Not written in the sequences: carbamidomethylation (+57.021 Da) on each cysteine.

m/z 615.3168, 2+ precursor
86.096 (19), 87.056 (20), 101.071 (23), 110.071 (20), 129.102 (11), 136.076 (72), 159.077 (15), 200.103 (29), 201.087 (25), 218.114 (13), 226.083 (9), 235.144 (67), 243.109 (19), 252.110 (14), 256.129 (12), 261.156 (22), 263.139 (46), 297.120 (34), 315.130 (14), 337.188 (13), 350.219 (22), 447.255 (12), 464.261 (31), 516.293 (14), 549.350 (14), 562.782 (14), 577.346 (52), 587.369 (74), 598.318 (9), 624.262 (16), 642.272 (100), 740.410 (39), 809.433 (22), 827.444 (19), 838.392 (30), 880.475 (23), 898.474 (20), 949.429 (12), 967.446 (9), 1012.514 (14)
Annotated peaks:
136.076  Imm-Y
577.346  b5
740.410  b6
464.261  b4
200.103  y2-H2O
201.087  y2-NH3
880.475  b8-H2O
101.071  Imm-Q
809.433  b7-H2O
350.219  b3
110.071  Imm-H
898.474  b8
87.056  Imm-N
827.444  b7
86.096  Imm-L/I
1012.514  b9
549.350  a5
315.130  y3-NH3
218.114  y2
Likeliest peptide: LVHNLYSANQA, 99%
Modified residues: none
Formula: C54H84N16O17
Precursor mass error: -0.8 ppm
Explained intensity: 47%
Cleavages seen: 7 of 10
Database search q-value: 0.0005
Peptide ends: one end was not made by the enzyme
Order taken from the database: L1-H3, Q10-A11

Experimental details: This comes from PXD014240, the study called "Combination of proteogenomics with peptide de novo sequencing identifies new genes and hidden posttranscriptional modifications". The sample analysed here came from Sordaria macrospora. Conditions of this sample: strain: R19027 (wild type); genotype: wild type; genome: PRJNA391581; material: mycelium; time: 7 days; medium: BMM liquid medium; method: trypsin digestion, pH 8. Protease for the digest: trypsin.